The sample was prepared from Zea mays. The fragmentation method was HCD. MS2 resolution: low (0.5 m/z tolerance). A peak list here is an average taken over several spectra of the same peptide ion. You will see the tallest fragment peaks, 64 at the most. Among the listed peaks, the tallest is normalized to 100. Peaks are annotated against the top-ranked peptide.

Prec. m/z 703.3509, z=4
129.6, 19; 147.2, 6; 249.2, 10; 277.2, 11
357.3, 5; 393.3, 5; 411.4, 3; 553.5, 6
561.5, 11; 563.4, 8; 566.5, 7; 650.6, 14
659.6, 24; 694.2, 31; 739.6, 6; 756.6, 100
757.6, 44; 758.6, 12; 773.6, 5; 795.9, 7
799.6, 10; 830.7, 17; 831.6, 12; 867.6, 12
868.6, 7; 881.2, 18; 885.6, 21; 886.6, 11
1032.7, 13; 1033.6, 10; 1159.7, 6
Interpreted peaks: 147.2 y1 | 756.6 y8 | 885.6 y9 | 1032.7 y10 | 563.4 b5 | 799.6 b7 | 1159.7 b10 | 795.9 b14 2+ | 739.6 y8-NH3 | 650.6 b12-H2O 2+ | 694.2 b13-H2O 2+ | 881.2 b16-H2O 2+ | 659.6 y7 or b12 2+ | 757.6 y8 isotope | 886.6 y9 isotope | 1033.6 y10 isotope
Suggested sequence: KYDGVVHC[Carbamidomethyl]TVGTSWSTFEPVLAATGK, probability 90%
Formula: C126H192N32O39S | Intensity explained: 70% | Bonds covered: 8 of 25 | Stretches of unproven order: K1-V5, V6-H7, C8-V10, G11-W14, S15-T16, P19-G25